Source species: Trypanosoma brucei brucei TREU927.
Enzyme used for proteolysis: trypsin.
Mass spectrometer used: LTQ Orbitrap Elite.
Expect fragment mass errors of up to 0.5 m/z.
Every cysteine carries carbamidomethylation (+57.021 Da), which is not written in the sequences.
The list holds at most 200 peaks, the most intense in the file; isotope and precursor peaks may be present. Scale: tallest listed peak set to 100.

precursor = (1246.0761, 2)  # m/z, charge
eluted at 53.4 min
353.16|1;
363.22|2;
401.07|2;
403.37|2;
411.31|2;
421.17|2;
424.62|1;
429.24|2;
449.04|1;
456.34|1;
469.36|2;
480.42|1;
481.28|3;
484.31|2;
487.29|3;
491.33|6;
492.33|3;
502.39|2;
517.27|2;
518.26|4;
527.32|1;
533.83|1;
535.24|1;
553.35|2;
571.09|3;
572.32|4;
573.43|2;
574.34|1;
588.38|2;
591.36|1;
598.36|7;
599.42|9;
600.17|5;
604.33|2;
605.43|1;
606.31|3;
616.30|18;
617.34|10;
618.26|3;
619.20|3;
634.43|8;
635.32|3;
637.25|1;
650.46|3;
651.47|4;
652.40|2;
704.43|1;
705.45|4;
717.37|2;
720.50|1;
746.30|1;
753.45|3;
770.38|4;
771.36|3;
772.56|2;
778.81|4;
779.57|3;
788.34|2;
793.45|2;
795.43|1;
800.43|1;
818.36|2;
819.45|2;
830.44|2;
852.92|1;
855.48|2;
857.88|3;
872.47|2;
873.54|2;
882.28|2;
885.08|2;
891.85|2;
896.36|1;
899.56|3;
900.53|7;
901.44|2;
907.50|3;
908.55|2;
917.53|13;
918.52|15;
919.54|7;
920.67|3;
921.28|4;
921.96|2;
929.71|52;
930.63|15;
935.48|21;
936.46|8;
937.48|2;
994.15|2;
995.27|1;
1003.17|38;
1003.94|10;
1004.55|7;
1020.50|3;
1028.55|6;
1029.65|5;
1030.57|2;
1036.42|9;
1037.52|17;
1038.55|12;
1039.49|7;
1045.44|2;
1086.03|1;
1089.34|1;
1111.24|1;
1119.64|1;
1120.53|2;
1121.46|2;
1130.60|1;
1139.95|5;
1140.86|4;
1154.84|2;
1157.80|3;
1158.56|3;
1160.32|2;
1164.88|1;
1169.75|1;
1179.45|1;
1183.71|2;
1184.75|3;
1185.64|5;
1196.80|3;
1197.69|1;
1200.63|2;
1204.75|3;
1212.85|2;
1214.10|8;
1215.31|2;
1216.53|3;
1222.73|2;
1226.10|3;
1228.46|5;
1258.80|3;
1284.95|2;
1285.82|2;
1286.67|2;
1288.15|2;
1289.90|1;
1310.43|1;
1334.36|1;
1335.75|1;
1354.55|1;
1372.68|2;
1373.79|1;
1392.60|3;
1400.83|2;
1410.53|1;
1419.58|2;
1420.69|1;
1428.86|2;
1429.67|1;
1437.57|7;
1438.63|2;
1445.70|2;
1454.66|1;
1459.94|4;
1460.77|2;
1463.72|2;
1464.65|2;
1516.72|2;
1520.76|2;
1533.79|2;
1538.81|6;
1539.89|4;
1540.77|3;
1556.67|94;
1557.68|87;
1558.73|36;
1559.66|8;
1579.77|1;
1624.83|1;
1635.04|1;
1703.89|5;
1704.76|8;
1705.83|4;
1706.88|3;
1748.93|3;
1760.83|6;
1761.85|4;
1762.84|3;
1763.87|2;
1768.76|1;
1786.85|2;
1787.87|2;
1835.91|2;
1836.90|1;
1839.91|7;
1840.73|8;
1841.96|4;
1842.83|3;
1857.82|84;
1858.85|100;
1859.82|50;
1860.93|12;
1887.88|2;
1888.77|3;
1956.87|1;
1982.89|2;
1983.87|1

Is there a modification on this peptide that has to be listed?
No.

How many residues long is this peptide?
Residue count: 23.

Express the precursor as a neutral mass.
By the relation M = (m/z − 1.00728) × 2, M is 2490.138 Da.

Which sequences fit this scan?
VNTTAFPGFPSNTECYTLGASEK
Match probability: 0.99

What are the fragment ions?
469.36 b5-H2O, 487.29 b5, 491.33 y5, 492.33 y5 M+1, 606.31 a6, 616.30 b6-H2O, 634.43 b6, 635.32 b6 M+1, 705.45 y7, 770.38 b8-H2O, 907.50 a9, 917.53 b9-H2O, 918.52 b9-NH3, 919.54 b9-NH3 M+1, 929.71 y17^2, 935.48 b9, 936.46 b9 M+1, 1003.17 y18^2, 1004.55 a10, 1028.55 y9, 1216.53 b12-NH3, 1372.68 y12, 1373.79 y12 M+1, 1538.81 y14-H2O, 1539.89 y14-H2O M+1, 1556.67 y14, 1557.68 y14 M+1, 1703.89 y15, 1760.83 y16, 1761.85 y16 M+1, 1786.85 b16, 1787.87 b16 M+1, 1839.91 y17-H2O, 1857.82 y17, 1858.85 y17 M+1